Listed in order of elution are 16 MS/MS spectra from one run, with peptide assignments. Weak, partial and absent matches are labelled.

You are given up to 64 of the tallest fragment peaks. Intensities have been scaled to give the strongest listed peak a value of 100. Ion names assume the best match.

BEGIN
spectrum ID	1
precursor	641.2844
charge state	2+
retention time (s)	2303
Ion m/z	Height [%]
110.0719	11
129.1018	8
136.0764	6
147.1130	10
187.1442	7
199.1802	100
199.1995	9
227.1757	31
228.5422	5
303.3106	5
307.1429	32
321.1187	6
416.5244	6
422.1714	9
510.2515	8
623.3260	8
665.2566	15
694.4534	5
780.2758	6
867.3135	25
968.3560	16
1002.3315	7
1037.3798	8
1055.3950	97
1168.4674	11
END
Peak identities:
147.11 y1 +K
307.14 y2 +C[+57.0215]
422.17 y3 +D
665.26 y5 +NE
780.28 y6 +D
867.31 y7 +S
968.36 y8 +T
1055.40 y9 +S
1168.47 y10 +L
227.18 b2 +LL
129.10 y1-H2O
1037.38 y9-H2O
199.18 a2
Leading candidate: LLSTSDNEDC[+57.0215]K
Probability: 0.99
Alternative assignments: nothing close

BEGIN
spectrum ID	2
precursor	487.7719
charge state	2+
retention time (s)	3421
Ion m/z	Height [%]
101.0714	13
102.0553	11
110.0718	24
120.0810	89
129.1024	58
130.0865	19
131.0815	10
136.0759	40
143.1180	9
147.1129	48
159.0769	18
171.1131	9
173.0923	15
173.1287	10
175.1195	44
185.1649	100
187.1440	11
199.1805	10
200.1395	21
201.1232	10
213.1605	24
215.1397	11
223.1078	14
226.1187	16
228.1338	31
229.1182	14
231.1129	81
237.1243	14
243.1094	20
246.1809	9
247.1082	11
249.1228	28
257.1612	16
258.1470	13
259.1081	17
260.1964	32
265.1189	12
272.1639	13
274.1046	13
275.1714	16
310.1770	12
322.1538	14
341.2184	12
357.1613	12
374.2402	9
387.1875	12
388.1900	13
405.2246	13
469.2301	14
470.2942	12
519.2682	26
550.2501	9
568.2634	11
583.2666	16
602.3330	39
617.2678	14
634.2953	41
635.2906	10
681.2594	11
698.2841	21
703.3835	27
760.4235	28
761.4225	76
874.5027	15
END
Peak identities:
147.11 y1 +K
246.18 y2 +V
602.33 y5 +PQM
703.38 y6 +T
159.08 b2 +TG
272.16 b3 +L
129.10 y1-H2O
130.09 y1-NH3
131.08 a2
101.07 imm(Q)
Leading candidate: TGLTPQMVK
Probability: 0.80
Alternative assignments: nothing close

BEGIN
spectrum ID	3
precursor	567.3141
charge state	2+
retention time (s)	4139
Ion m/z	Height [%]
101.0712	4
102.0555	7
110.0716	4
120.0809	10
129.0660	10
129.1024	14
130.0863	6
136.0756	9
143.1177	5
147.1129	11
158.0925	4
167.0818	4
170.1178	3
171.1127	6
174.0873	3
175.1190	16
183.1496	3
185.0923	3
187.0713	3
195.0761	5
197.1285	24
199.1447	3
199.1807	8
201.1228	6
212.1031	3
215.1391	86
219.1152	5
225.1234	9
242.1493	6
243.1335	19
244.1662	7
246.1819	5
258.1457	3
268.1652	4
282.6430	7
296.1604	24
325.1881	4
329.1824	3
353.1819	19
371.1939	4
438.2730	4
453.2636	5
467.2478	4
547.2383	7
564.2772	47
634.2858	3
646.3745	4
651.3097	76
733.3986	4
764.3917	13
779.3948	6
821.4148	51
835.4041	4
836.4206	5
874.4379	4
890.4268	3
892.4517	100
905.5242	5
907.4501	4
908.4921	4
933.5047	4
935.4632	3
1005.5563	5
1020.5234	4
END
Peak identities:
147.11 y1 +K
244.17 y2 +P
779.39 y7
907.45 y8 +Q
129.10 y1-H2O
130.09 y1-NH3
890.43 y8-NH3
438.27 b4-H2O
199.18 a2
101.07 imm(Q)
102.06 imm(E)
120.08 imm(F)
Leading candidate: LLQTAFSEPK
Probability: 0.80
Alternative assignments: nothing close

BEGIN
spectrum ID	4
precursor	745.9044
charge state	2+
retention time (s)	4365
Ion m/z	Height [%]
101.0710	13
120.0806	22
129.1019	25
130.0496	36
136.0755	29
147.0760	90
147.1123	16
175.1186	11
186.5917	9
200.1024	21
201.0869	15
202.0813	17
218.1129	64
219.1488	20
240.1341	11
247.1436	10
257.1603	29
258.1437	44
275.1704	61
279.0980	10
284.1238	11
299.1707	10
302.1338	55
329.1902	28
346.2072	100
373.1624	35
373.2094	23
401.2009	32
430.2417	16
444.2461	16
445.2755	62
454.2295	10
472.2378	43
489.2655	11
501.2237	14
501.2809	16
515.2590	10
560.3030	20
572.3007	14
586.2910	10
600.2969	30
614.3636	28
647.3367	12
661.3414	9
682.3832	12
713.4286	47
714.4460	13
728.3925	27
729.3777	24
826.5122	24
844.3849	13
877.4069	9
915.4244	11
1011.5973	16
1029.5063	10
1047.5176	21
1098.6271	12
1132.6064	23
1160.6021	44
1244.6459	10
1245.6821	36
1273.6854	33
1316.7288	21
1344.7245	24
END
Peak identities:
147.08 y1 +Q
218.11 y2 +A
1244.65 y12
247.14 b2 +VF
661.34 b6
1047.52 b10
1160.60 b11 +I
1273.69 b12 +L
1344.72 b13 +A
130.05 y1-NH3
200.10 y2-H2O
201.09 y2-NH3
472.24 b9-NH3++
1029.51 b10-H2O
515.26 b10-H2O++
219.15 a2
1132.61 a11
1316.73 a13
101.07 imm(Q)
120.08 imm(F)
Leading candidate: VFSGNRPTTSILAQ
Probability: 0.85
Alternative assignments: nothing close

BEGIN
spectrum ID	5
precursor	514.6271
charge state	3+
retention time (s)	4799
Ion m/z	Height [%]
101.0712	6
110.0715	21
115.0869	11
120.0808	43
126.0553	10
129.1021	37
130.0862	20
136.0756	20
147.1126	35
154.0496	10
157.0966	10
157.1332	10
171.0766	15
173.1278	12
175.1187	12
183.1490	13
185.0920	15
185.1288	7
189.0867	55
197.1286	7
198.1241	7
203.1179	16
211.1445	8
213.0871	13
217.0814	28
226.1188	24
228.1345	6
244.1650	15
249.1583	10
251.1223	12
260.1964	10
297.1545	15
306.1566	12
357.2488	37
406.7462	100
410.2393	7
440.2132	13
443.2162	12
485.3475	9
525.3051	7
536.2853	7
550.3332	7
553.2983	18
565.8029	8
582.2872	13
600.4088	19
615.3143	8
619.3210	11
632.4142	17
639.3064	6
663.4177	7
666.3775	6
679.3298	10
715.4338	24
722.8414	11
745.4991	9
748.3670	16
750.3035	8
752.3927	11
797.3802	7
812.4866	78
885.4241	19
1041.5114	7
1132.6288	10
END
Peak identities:
147.11 y1 +K
260.20 y2 +I
357.25 y3 +P
485.35 y4 +K
632.41 y5 +F
745.50 y6 +L
1132.63 y10
226.12 b2 +PQ
297.15 b3 +A
410.24 b4 +L
582.29 b6 +GD
797.38 b8 +TN
129.10 y1-H2O
130.09 y1-NH3
198.12 a2
101.07 imm(Q)
120.08 imm(F)
Leading candidate: PQALGDTNLFKPIK
Probability: 0.99
Alternative assignments: nothing close

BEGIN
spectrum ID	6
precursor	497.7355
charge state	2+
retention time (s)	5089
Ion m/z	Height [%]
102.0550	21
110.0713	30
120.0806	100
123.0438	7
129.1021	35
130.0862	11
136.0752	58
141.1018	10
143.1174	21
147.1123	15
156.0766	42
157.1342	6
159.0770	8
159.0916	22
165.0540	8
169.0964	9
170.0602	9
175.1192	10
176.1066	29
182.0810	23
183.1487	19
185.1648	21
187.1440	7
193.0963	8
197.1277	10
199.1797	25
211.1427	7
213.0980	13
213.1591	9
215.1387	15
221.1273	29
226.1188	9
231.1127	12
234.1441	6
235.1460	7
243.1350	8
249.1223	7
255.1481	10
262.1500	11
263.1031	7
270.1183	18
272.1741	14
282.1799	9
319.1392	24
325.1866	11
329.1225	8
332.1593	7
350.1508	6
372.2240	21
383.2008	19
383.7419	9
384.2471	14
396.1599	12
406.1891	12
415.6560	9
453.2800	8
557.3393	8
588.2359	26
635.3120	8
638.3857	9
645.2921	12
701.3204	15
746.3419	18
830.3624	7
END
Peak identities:
156.08 y1 +H
213.10 y2 +G
270.12 y3 +G
383.20 y4 +L
645.29 y6 +FD
746.34 y7 +T
249.12 b2 +FT
231.11 b2-H2O
332.16 b3-H2O
221.13 a2
110.07 imm(H)
120.08 imm(F)
Leading candidate: FTTFDLGGH
Probability: 0.99
Alternative assignments: nothing close

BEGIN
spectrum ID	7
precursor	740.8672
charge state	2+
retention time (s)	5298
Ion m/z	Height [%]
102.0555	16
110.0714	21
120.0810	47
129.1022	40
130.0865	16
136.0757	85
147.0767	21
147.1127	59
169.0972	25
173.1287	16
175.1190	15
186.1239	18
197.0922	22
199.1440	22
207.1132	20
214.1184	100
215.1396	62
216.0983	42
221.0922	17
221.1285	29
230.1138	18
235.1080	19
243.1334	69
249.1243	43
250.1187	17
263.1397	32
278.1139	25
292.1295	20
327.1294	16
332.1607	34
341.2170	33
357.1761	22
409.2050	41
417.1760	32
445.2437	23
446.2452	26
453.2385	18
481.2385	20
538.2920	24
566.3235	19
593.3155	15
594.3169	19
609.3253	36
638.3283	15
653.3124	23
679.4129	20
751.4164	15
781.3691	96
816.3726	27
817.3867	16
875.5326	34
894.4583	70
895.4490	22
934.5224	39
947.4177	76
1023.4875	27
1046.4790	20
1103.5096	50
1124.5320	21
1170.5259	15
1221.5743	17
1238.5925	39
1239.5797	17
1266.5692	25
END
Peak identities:
147.11 y1 +K
409.21 y3 +FD
609.33 y5 +SI
781.37 y7 +GD
894.46 y8 +I
1023.49 y9 +E
1124.53 y10 +T
1238.59 y11 +N
243.13 b2 +LE
357.18 b3 +N
129.10 y1-H2O
130.09 y1-NH3
1221.57 y11-NH3
215.14 a2
102.06 imm(E)
120.08 imm(F)
Leading candidate: LENTEIGDSIFDK
Probability: 0.99
Alternative assignments: nothing close

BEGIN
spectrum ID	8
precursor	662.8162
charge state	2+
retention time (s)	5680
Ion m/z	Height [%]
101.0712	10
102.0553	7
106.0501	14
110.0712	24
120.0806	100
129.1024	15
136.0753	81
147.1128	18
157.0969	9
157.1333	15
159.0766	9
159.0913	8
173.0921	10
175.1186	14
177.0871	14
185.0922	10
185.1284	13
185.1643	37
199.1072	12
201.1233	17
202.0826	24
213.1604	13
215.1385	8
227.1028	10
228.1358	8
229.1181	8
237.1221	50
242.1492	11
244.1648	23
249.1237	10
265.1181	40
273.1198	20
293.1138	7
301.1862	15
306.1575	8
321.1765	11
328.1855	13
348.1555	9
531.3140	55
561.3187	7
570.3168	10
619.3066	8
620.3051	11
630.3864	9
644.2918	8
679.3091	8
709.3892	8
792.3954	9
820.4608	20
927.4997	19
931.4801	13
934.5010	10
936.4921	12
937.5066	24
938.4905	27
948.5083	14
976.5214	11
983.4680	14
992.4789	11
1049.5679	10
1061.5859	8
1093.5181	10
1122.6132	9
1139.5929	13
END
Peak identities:
106.05 y1 +S
177.09 y2 +A
213.16 b2 +IV
328.19 b3 +D
570.32 b5 +LE
159.08 y2-H2O
983.47 b9-H2O
185.16 a2
348.16 internal-EFA
101.07 imm(Q)
102.06 imm(E)
120.08 imm(F)
Leading candidate: IVDLEQSSEFAS
Probability: 0.80
Alternative assignments: nothing close

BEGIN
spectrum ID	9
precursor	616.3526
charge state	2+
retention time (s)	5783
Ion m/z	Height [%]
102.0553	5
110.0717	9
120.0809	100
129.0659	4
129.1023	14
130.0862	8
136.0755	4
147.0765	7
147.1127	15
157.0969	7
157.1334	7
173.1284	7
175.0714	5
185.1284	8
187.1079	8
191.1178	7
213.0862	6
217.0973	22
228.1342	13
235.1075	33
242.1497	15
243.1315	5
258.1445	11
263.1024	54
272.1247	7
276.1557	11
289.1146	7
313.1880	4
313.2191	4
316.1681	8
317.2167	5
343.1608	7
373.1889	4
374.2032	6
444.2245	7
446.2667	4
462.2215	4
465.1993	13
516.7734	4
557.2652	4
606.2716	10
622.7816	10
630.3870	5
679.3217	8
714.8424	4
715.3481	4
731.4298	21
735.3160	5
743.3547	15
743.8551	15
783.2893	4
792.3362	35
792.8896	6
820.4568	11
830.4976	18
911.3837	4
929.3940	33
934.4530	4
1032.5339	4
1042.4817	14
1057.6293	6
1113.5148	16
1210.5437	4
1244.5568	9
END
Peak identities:
147.11 y1 +K
317.22 y3 +GL
630.39 y6 +ALE
731.43 y7 +T
830.50 y8 +V
1057.63 y11 +GGL
175.07 b2 +SS
289.11 b4 +GG
129.10 y1-H2O
130.09 y1-NH3
147.08 a2
102.06 imm(E)
Leading candidate: SSGGLVTALEGLK
Probability: 0.90
Alternative assignments: nothing close

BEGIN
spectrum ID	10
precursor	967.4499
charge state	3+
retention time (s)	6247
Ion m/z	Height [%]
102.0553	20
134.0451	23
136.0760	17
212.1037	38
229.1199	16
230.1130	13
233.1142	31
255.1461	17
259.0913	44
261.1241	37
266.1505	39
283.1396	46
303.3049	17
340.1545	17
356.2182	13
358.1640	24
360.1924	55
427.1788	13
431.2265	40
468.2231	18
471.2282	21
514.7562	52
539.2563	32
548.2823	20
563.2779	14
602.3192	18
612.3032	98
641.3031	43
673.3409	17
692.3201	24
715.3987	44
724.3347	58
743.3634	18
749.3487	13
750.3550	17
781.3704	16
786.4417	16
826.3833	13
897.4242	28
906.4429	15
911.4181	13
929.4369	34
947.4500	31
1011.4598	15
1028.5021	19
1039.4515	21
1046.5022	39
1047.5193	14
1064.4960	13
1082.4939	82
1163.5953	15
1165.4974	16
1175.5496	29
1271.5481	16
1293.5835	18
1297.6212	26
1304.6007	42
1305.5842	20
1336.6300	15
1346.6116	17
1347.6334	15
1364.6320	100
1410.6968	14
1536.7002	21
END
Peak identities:
134.05 y1 +D
233.11 y2 +V
1271.55 y12
1536.70 y15 +PPA
929.44 y32+++
283.14 b4
468.22 b7 +GGA
539.26 b8 +A
724.33 b11 +GGA
1082.49 b15
1293.58 b18 +PGG
1364.63 b19 +A
1064.50 b15-H2O
1346.61 b19-H2O
255.15 a4
1336.63 a19
212.10 internal-PGG
266.15 internal-APP
427.18 internal-PEAE
563.28 internal-PPAPEA
102.06 imm(E)
Leading candidate: GGAPGGAAGGAPGGFPGGAPPAPEAEGPTVEEVD
Probability: 0.90
Alternative assignments: nothing close

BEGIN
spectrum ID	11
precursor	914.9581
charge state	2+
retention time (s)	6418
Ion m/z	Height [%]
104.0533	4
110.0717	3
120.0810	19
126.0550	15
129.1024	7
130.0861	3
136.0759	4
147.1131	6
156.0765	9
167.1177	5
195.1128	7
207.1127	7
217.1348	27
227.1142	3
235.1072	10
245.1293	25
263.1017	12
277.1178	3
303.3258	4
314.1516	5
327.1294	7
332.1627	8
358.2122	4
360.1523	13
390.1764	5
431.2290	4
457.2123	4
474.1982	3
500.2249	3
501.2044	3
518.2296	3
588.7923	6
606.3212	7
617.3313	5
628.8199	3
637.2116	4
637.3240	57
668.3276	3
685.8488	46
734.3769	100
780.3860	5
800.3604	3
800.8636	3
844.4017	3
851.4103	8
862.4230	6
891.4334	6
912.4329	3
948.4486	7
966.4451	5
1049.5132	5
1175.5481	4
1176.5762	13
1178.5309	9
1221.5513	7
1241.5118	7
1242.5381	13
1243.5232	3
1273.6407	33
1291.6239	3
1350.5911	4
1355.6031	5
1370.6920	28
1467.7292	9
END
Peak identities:
147.11 y1 +K
606.32 y5
780.39 y7 +SS
851.41 y8 +A
966.45 y9 +D
1176.58 y11 +PI
588.79 y11++
1273.64 y12 +P
637.32 y12++
1370.69 y13 +P
685.85 y13++
734.38 y14++ +P
263.10 b2 +FD
1049.51 b10
1467.73 b14
129.10 y1-H2O
130.09 y1-NH3
948.45 y9-H2O
628.82 y12-NH3++
235.11 a2
167.12 internal-PP-CO
195.11 internal-PP
217.13 internal-PF-CO
245.13 internal-PF
617.33 internal-PPPPID
120.08 imm(F)
Leading candidate: FDVPPPPIDASSPFSQK
Probability: 0.99
Alternative assignments: nothing close

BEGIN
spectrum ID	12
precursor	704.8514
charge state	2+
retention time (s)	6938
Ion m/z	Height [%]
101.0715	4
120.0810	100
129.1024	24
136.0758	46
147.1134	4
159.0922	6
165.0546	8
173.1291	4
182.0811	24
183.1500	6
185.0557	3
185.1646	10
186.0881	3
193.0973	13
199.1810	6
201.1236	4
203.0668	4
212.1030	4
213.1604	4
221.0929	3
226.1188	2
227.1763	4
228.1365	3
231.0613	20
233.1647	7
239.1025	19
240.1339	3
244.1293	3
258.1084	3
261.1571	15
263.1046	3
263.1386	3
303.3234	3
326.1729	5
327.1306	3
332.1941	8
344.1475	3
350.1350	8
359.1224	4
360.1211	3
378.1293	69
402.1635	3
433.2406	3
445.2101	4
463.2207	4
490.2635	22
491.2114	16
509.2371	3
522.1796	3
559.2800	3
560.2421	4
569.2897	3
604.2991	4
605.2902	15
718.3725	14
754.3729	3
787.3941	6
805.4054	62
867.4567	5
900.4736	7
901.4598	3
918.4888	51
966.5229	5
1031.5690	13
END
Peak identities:
147.11 y1 +K
261.16 y2 +N
332.19 y3 +A
433.24 y4 +T
490.26 y5 +G
605.29 y6 +D
718.37 y7 +L
805.41 y8 +S
918.49 y9 +I
1031.57 y10 +L
231.06 b2 +DD
378.13 b3 +F
491.21 b4 +L
604.30 b5 +I
129.10 y1-H2O
244.13 y2-NH3
787.39 y8-H2O
900.47 y9-H2O
901.46 y9-NH3
360.12 b3-H2O
203.07 a2
350.14 a3
463.22 a4
173.13 internal-IS-CO
186.09 internal-AN
199.18 internal-LI-CO
201.12 internal-IS
227.18 internal-LI
263.10 internal-DF
120.08 imm(F)
Leading candidate: DDFLISLDGTANK
Probability: 0.50
Alternative assignments: DDFLLSLDGTANK (prob. 0.50)
Leucine and isoleucine cannot be told apart here.

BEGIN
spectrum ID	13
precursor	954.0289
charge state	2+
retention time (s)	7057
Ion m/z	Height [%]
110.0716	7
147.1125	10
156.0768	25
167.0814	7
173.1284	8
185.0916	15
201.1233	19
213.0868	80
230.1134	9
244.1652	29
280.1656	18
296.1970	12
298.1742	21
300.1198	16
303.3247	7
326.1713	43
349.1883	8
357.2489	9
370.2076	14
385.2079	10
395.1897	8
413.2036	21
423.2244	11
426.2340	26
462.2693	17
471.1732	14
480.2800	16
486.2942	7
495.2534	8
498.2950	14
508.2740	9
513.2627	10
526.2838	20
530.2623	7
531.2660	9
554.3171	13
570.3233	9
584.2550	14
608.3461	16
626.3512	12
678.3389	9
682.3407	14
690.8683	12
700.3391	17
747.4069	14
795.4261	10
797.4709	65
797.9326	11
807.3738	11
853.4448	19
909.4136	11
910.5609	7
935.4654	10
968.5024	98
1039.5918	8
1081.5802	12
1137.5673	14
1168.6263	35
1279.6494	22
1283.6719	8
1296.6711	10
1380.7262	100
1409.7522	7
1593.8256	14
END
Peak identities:
156.08 y1 +H
370.21 y3 +TI
570.32 y5 +TV
968.50 y9
1081.58 y10 +L
1168.63 y11 +S
1296.67 y12 +Q
1409.75 y13 +I
1593.83 y15 +PS
201.12 b2 +IS
498.30 b5 +LPS
853.44 y8-H2O
1279.65 y12-NH3
296.20 b3-H2O
480.28 b5-H2O
173.13 a2
280.17 internal-SLP-H2O
298.17 internal-SLP
385.21 internal-SLPS
426.23 internal-PSIQ
513.26 internal-PSIQS
626.35 internal-PSIQSL
110.07 imm(H)
Leading candidate: ISLPSIQSLPTAETVTIH
Probability: 0.99
Alternative assignments: nothing close

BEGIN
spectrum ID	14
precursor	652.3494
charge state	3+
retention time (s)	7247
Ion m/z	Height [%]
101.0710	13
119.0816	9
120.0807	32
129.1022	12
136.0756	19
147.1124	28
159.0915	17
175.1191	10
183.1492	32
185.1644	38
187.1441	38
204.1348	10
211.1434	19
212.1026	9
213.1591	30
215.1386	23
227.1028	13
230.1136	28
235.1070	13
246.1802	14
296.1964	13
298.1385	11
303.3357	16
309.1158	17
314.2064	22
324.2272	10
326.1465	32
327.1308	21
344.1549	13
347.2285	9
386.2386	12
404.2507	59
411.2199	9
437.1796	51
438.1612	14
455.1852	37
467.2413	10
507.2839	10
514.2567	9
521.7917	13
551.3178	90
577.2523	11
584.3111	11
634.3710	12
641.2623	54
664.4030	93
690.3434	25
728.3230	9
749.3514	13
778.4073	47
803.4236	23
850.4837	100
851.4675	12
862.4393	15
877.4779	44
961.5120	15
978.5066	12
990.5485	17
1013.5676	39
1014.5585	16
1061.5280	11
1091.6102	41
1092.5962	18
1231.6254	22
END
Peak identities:
175.12 y1 +R
577.25 y5
690.34 y6 +L
803.42 y7 +L
1013.57 y9 +PI
507.28 y9++
215.14 b2 +TI
862.44 y16-NH3++
514.26 b5-H2O
187.14 a2
Leading candidate: TISETPEALPILLEDASR
Probability: 0.85
Alternative assignments: nothing close

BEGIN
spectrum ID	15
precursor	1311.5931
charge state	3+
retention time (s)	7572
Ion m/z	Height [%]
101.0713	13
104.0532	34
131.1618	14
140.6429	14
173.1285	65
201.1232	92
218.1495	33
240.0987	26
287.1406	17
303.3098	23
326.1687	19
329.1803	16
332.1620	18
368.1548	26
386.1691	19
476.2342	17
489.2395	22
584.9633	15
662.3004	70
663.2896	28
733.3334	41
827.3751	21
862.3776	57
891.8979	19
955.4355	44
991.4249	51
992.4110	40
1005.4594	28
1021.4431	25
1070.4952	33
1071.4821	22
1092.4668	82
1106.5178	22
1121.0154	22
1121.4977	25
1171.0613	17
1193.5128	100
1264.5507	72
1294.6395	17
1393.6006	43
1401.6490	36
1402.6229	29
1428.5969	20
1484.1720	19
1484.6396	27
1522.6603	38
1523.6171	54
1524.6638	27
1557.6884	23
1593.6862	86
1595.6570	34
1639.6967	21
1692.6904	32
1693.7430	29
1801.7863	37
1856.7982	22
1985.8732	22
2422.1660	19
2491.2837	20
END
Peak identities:
218.15 y2 +AK
476.23 y4 +EE
662.30 y6 +GE
733.33 y7 +A
862.38 y8 +E
991.42 y9 +E
1092.47 y10 +T
1193.51 y11 +T
1264.55 y12 +A
1393.60 y13 +E
1593.69 y15 +AE
201.12 b2 +SI
332.16 b3 +M
1401.65 b11
1121.02 b18++
329.18 y3-H2O
173.13 a2
326.17 internal-PDL
368.15 internal-EQQ-H2O
386.17 internal-EQQ
101.07 imm(Q)
104.05 imm(M)
Leading candidate: SIMPDLYFYRDPEEVEQQVAEEATTEEAGEEEAK
Probability: 0.90
Alternative assignments: nothing close

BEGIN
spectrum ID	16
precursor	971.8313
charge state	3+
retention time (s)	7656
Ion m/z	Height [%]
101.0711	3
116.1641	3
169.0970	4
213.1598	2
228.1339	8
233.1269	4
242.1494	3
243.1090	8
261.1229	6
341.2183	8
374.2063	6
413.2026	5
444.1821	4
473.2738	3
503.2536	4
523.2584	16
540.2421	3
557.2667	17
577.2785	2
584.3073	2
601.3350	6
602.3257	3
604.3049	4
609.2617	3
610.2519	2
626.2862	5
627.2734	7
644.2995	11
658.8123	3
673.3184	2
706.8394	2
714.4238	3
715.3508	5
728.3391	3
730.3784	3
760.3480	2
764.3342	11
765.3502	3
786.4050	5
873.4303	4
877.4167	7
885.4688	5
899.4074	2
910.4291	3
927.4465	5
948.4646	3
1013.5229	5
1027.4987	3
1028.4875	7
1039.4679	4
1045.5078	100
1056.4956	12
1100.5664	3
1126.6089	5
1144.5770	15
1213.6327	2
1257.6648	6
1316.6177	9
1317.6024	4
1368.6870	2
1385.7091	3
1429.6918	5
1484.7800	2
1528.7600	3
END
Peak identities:
503.25 y5
604.30 y6 +T
764.33 y7 +C[+57.0215]
877.42 y8 +I
948.46 y9 +A
1045.51 y10 +P
523.26 y10++
1144.58 y11 +V
1257.66 y12 +L
1385.71 y13 +Q
1484.78 y14 +V
243.11 b2 +NQ
444.18 b4 +SN
557.27 b5 +L
644.30 b6 +S
927.45 b9 +PSV
1056.50 b10 +E
1316.62 b12 +PY
1429.69 b13 +I
1528.76 b14 +V
1027.50 y10-H2O
1028.49 y10-NH3
1368.69 y13-NH3
540.24 b5-NH3
626.29 b6-H2O
627.27 b6-NH3
910.43 b9-NH3
1039.47 b10-NH3
169.10 internal-PA
213.16 internal-IV
228.13 internal-NL
233.13 internal-PY-CO
242.15 internal-QL
261.12 internal-PY
341.22 internal-IVQ
374.21 internal-PYI
413.20 internal-PSVE
473.27 internal-PYIV
601.34 internal-PYIVQ
673.32 internal-PSVEPY
101.07 imm(Q)
Leading candidate: NQSNLSPSVEPYIVQLVPAIC[+57.0215]TNAGNK
Probability: 0.99
Alternative assignments: nothing close

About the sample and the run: Proteolysis: trypsin. Ions fragmented via HCD.